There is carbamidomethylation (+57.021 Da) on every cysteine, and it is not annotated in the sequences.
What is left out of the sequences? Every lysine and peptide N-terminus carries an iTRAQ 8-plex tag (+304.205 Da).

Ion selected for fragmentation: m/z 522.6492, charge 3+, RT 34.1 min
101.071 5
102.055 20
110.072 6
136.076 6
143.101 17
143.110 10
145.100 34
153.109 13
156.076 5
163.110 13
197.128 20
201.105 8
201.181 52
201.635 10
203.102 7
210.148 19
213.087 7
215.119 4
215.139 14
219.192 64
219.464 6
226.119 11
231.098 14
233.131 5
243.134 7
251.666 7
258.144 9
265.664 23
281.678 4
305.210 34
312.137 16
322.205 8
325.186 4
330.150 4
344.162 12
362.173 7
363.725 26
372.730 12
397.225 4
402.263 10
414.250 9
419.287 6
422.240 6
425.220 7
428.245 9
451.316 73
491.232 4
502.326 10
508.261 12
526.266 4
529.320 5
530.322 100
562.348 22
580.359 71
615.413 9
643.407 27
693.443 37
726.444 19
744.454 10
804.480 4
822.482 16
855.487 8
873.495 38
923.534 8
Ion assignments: 101.071 is immonium Q; 102.055 is immonium E; 197.128 is internal-LT-H2O; 203.102 is internal-TE-CO; 213.087 is internal-TE-H2O; 215.139 is internal-LT; 231.098 is internal-TE; 243.134 is internal-EI; 281.678 is y2-H2O++; 305.210 is whole tag; 402.263 is b1; 451.316 is y1; 502.326 is a2; 530.322 is b2; 562.348 is y2-H2O; 580.359 is y2; 615.413 is a3; 643.407 is b3; 693.443 is y3; 726.444 is b4-H2O; 744.454 is b4; 804.480 is y4-H2O; 822.482 is y4; 855.487 is b5-H2O; 873.495 is b5; 923.534 is y5
Leading candidate: PQLTEIEK (very strong, 99%)
Modifications: only the fixed ones | Calculated mass: 1564.9286 Da | Mass error: -1.8 ppm | Intensity explained: 55% | Bond coverage: 7 of 7 | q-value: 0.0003 | Source protein: Nascent polypeptide-associated complex alpha (C7M84_020412, A0A3R7LXD0) | Position in protein: 2-9 | Measured neutral mass: 1564.926 Da | Stretches of unproven order: none

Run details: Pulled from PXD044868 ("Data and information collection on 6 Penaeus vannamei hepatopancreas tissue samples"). The analysed material came from Penaeus vannamei. The peptides result from digestion with trypsin. Acquired on Q Exactive HF.